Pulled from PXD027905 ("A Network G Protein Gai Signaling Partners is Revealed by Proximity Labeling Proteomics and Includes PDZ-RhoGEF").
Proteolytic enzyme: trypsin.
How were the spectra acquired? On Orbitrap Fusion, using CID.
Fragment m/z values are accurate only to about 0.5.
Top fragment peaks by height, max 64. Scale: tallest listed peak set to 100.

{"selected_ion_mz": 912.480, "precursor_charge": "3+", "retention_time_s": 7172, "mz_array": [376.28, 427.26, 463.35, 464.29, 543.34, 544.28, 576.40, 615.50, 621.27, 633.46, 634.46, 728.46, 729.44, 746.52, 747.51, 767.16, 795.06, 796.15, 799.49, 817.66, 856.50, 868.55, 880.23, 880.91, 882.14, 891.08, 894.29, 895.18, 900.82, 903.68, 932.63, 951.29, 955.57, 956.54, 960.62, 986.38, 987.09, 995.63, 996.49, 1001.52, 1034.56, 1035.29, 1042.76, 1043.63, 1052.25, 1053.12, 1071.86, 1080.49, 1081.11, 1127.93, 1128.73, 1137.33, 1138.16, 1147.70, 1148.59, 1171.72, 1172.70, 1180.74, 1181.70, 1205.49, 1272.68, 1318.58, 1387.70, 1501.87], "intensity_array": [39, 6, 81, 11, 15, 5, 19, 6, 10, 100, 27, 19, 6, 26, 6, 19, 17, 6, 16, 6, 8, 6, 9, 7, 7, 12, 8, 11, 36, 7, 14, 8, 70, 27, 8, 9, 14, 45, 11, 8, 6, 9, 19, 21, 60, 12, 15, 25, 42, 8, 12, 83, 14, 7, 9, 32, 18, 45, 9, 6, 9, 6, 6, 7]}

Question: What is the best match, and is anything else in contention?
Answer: [TMT6plex]-EALGQAGVSETDNSSQDALGLSK[TMT6plex] (probable)

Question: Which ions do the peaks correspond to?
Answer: y1 376.28, y2 463.35, y2 isotope 464.29, b3 543.34, b3 isotope 544.28, y3 576.40, y4-H2O 615.50, y4 633.46, y4 isotope 634.46, b5 728.46, b5 isotope 729.44, y5 746.52, y5 isotope 747.51, b14++ 795.06, b6 799.49, y6 817.66, b7 856.50, y15++ 891.08, y7 932.63, b8 955.57, b8 isotope 956.54, b18++ 995.63, b19++ 1052.25, b20++ 1080.49, b21++ 1137.33, y9 1147.70, b10 or b22-H2O++ 1171.72, b22++ 1180.74, b11 1272.68, b12 1387.70, b13 1501.87

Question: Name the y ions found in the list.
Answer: y1, y2, y3, y4, y5, y6, y7, y9 and y15.

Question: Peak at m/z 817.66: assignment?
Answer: What appears at m/z 817.66 is y6, namely the last 6 residues (ALGLSK), charge 1+.

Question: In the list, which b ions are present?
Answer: b3, b5, b6, b7, b8, b11, b12, b13, b14, b18, b19, b20, b21 and b22.

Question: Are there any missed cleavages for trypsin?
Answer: No.